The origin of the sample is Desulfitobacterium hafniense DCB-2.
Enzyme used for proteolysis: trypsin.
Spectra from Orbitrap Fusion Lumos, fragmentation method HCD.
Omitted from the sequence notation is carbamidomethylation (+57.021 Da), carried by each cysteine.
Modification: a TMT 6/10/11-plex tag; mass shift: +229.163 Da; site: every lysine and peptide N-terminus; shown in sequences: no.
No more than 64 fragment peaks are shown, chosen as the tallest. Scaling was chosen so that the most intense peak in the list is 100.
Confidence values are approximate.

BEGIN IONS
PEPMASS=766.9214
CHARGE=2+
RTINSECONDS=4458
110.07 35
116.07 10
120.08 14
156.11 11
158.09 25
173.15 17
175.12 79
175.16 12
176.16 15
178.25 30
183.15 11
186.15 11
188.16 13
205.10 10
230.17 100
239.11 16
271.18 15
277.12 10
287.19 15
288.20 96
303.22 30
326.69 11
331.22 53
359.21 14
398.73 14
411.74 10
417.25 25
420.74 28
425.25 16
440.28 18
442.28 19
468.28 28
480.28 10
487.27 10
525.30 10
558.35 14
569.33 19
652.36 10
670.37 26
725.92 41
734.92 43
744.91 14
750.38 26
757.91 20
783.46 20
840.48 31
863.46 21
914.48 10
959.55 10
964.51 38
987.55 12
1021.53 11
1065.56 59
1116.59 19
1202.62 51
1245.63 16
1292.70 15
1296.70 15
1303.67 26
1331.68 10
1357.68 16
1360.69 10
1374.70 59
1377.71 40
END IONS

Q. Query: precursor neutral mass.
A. 1531.828 Da, calculated as (m/z − 1.00728) × 2.

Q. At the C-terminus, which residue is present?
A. It is arginine (R).

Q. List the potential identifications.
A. THTTLGFEELR [99%]

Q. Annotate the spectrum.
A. intact tag at 230.17; y2 at 288.20; y1 at 175.12; y9 at 1065.56; b1 at 331.22; y10 at 1202.62; y8 at 964.51; imm(H) at 110.07; b6 at 840.48; a1 at 303.22; b6++ at 420.74; b2 at 468.28; y6 at 750.38; b4 at 670.37; y3 at 417.25; y1-NH3 at 158.09; y7 at 863.46; b5 at 783.46; precursor-H2O++ at 757.91; b3 at 569.33; b8 at 1116.59; a2 at 440.28; HT internal at 239.11; b9 at 1245.63; y2-NH3 at 271.18; imm(F) at 120.08; b7 at 987.55; b4-H2O at 652.36; GF internal at 205.10; FE internal at 277.12; b6-H2O++ at 411.74; a7 at 959.55

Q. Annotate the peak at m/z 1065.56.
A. m/z 1065.56 is y9: the last 9 residues (TTLGFEELR), charge 1+.